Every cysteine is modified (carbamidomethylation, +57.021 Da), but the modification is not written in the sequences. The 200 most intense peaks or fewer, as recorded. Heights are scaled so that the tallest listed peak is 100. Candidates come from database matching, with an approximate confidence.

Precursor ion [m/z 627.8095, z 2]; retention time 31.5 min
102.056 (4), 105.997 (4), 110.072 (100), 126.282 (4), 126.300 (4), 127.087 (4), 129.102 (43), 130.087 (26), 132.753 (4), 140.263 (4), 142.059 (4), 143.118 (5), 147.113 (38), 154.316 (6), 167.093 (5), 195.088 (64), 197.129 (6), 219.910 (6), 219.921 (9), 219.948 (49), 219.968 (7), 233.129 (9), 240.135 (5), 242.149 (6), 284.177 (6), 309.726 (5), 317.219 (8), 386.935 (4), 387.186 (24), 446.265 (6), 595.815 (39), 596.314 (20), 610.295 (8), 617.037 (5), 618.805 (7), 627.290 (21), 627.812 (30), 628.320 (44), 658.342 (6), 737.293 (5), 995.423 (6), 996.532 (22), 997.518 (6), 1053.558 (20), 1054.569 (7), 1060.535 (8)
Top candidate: HGPLQM[Oxidation]EEGIK
Confidence in the match: very high, 99%
Elemental formula: C53H87N15O18S; Monoisotopic mass: 1253.6074 Da; Backbone bonds with an ion: 5 of 10; Protein: Mitochondrial 2-oxoglutarate/malate carrier protein (Dmel\CG1907, Q9VAJ9); Protein positions: 207-217; Measured neutral mass: 1253.604 Da; Order not shown by the fragments: H1-G2, P3-E7
Peak annotations:
* 102.056 = immonium E
* 110.072 = immonium H
* 129.102 = y1-H2O
* 130.087 = y1-NH3
* 147.113 = y1
* 167.093 = a2
* 195.088 = b2
* 242.149 = int LQ
* 317.219 = y3
* 446.265 = y4
* 595.815 = p-CH4SO²⁺
* 596.314 = p-CH4SO²⁺ iso1
* 618.805 = p-H2O²⁺
* 627.812 = p²⁺
* 628.320 = p²⁺ iso1
* 658.342 = y6-CH4SO
* 995.423 = b9
* 996.532 = y9-CH4SO
* 1053.558 = y10-CH4SO
* 1054.569 = y10-CH4SO iso1
* 1060.535 = y9

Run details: Sample origin: Drosophila melanogaster. The sample: material: flight muscle. Cleavage enzyme: trypsin. Which instrument and fragmentation? Q Exactive HF and HCD.